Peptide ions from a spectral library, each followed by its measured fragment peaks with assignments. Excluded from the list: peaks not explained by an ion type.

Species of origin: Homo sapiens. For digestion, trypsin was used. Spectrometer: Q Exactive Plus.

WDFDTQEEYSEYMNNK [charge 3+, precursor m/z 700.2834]
120.08; 16 immonium F
129.10; 33 y1-H2O
136.07; 100 immonium Y
147.11; 9 y1
159.09; 15 immonium W
261.16; 15 y2
302.11; 15 b2
358.17; 9 y3-NH3
375.20; 25 y3
380.14; 10 EYS internal
506.24; 18 y4
647.24; 5 b5-H2O
665.25; 8 b5
669.30; 33 y5
798.35; 15 y6
885.38; 34 y7
1048.44; 16 y8
How sure: 0.99

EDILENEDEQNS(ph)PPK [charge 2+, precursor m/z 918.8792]
129.10; 34 y1-H2O
147.11; 12 y1
227.07; 14 b2-H2O
244.17; 24 y2
245.08; 86 b2
330.17; 12 a3
340.15; 14 b3-H2O
341.22; 100 y3
358.16; 64 b3
410.24; 12 y4-H3PO4
471.24; 12 b4
How sure: 0.99

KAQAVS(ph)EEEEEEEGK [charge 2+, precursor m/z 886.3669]
129.10; 17 y1-H2O
147.11; 3 y1
182.13; 2 b2-H2O
204.13; 13 y2
259.09; 2 EE internal
310.19; 3 b3-H2O
315.17; 4 y3-H2O
328.20; 2 b3
333.17; 7 y3
399.24; 2 b4
462.22; 4 y4
498.30; 3 b5
837.38; 100 precursor-H3PO4++
1176.45; 10 y10-H3PO4
1275.52; 13 y11-H3PO4
How sure: 0.99